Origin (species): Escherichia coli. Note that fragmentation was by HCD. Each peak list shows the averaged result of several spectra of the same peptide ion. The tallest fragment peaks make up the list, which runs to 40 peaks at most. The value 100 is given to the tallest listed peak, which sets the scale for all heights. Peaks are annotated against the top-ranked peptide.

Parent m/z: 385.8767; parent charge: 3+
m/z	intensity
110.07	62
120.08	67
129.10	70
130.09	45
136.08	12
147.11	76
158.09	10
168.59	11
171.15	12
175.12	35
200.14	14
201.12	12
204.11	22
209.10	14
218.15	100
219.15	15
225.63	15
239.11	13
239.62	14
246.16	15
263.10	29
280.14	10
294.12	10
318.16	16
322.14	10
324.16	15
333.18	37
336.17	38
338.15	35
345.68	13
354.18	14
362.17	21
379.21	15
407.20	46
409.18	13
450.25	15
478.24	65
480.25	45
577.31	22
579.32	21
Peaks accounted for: 147.11 = y1 | 218.15 = y2 | 333.18 = y3 | 480.25 = y4 | 579.32 = y5 | 336.17 = b3 | 168.59 = b3++ | 407.20 = b4 | 204.11 = b4++ | 478.24 = b5 | 239.62 = b5++ | 577.31 = b6 | 129.10 = y1-H2O | 130.09 = y1-NH3 | 200.14 = y2-H2O | 201.12 = y2-NH3 | 318.16 = b3-H2O | 379.21 = a4 | 450.25 = a5 | 209.10 = HA internal | 239.11 = TH internal | 263.10 = FD internal | 280.14 = HAA internal | 362.17 = VFD internal | 110.07 = imm(H) | 120.08 = imm(F) | 219.15 = y2 isotope
Potential peptides:
1) PTHAAVVFDAK: confident, 99%
Calculated mass: 1154.6084 Da
Explained intensity: 81%
Bond coverage: 8 of 10
Protein match: DNA polymerase I (polA, P00582)
Taxon: Escherichia coli